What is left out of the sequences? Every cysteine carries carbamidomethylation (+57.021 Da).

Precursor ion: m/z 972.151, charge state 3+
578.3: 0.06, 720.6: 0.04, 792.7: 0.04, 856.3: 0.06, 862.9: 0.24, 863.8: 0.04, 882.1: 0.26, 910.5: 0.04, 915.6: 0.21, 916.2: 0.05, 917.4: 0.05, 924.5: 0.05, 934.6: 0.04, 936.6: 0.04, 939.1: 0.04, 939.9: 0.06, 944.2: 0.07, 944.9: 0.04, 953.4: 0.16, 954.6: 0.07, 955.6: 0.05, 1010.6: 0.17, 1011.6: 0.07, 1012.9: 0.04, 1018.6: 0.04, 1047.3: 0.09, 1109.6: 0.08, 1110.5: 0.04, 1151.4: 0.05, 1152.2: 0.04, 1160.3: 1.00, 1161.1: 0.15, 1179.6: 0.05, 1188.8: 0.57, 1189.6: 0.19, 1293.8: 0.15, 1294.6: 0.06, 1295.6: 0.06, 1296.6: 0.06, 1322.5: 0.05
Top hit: GLTGPIGP(ox)P(ox)GP(ox)AGANGEKGEVGPP(ox)GPAGSAGAR (prob. 0.30)
Fragment matches: 856.3 = y10 | 1010.6 = y12 | 1109.6 = y13 | 1295.6 = y15 | 1018.6 = y23^2 | 1047.3 = y24^2 | 1160.3 = y26^2 | 1188.8 = y27^2 | 1293.8 = y29^2 | 882.1 = y30^3 | 915.6 = y31^3 | 578.3 = b7-18 | 862.9 = y19^2 or y29^3 | 1011.6 = y12+i | 1110.5 = y13+i | 1296.6 = y15+i

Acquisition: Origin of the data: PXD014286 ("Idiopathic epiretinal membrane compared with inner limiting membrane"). Species: Homo sapiens. Recorded for this sample: material: epiretinal membrane; clinical group: idiopathic epiretinal membrane. For digestion, trypsin was used. Fragment spectra were generated by CID and measured on Orbitrap Fusion. Fragments were measured at unit resolution, so match them within 0.5 m/z.